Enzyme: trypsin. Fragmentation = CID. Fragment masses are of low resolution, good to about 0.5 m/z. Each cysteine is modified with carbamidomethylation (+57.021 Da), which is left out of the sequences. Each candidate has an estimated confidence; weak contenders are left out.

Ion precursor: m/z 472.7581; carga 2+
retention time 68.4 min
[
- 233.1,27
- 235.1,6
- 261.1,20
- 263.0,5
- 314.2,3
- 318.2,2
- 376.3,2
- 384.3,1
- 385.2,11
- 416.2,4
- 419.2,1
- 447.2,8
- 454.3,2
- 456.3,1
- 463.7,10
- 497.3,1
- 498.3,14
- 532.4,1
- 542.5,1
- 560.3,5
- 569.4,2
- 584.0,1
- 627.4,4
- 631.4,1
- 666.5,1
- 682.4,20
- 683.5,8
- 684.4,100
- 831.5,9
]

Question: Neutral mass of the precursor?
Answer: It comes to 943.502 Da, via (m/z − 1.00728) × 2.

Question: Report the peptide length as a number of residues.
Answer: 8 residues long.

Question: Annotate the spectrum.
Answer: {"a(2)": 233.1, "b(2)": 261.1, "y(2)": 314.2, "b(3)": 318.2, "y(3)": 385.2, "y(7)²⁺": 416.2, "b(4)": 447.2, "precursor-H2O²⁺": 463.7, "y(4)": 498.3, "b(5)": 560.3, "y(5)": 627.4, "b(6)": 631.4, "y(6)": 684.4, "y(7)": 831.5}

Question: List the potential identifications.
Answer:
1. LFGEIAER[Label:13C(6)15N(4)] 99%

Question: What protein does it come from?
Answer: Large ribosomal subunit protein bL17 (rplQ, A6QJ65), residues 85 to 92.

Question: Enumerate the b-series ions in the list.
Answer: b2, b3, b4, b5 and b6.